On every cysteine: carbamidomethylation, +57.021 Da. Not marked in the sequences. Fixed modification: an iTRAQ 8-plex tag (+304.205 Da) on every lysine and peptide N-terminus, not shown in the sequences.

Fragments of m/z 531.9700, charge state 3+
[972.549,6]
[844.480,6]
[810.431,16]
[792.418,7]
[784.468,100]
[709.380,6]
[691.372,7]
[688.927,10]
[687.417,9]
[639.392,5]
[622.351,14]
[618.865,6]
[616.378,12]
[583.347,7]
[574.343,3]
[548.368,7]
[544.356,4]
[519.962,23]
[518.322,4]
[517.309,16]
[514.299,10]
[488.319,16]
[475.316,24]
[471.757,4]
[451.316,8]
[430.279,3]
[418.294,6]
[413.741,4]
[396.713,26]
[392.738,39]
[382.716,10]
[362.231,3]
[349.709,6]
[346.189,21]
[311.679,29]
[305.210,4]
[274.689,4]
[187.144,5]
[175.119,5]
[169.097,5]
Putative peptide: GIM[+15.9949]STPAVSAAIR (99%)
Chemical formula: C61[13C]7H120N19[15N]O21S; Error: +1.2 ppm; Share of listed intensity explained: 55%; Backbone bonds with an ion: 10 of 12; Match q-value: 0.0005; From protein: phosphoglucomutase (alpha-D-glucose-1,6-bisphosphate-dependent) (PGM_1, B7FSE5); Position in protein: 141-153; Order not fixed by the main ion series: A10-I12
Matched peaks:
int PA	169.10
y1	175.12
tag ion	305.21
b1	362.23
y8^2	392.74
y4	430.28
b2	475.32
y5	517.31
y6	616.38
b3	622.35
y7	687.42
b4-H2O	691.37
b4	709.38
y8	784.47
b5-H2O	792.42
b5	810.43
y10	972.55

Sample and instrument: The material is from Phaeodactylum tricornutum. Experimental condition: material: cells. Proteins were subjected to digestion with trypsin. Mass spectrometer: LTQ Orbitrap Velos.